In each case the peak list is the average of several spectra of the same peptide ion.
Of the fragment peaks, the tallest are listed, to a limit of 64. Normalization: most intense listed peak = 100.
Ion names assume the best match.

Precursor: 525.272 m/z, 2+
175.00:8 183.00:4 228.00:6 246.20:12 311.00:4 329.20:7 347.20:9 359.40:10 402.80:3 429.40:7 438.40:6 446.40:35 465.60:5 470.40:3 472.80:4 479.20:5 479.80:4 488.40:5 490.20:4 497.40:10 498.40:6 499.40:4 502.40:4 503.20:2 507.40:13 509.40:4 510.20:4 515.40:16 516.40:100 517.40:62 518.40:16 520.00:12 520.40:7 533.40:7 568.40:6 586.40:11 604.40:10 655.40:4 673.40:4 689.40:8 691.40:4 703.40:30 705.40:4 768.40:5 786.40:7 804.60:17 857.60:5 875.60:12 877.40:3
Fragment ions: 359.40 = y3, 446.40 = y4, 517.40 = y5, 703.40 = y6, 804.60 = y7, 875.60 = y8, 438.40 = y8^2+, 347.20 = b4, 533.40 = b5, 604.40 = b6, 691.40 = b7, 329.20 = b4-H2O, 515.40 = b5-H2O, 586.40 = b6-H2O, 673.40 = b7-H2O, 246.20 = b3 or y2, 516.40 = parent-H2O^2+, 518.40 = y5 isotope
Assignment: SSATWASLAR, probability 0.99
Mods: none | Elemental formula: C45H72N14O15 | Share of listed intensity explained: 68% | Order not fixed by the main ion series: L8-R10

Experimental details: The specimen is from Danio rerio. The peptide ions were fragmented by CID. Expect fragment mass errors of up to 0.5 m/z.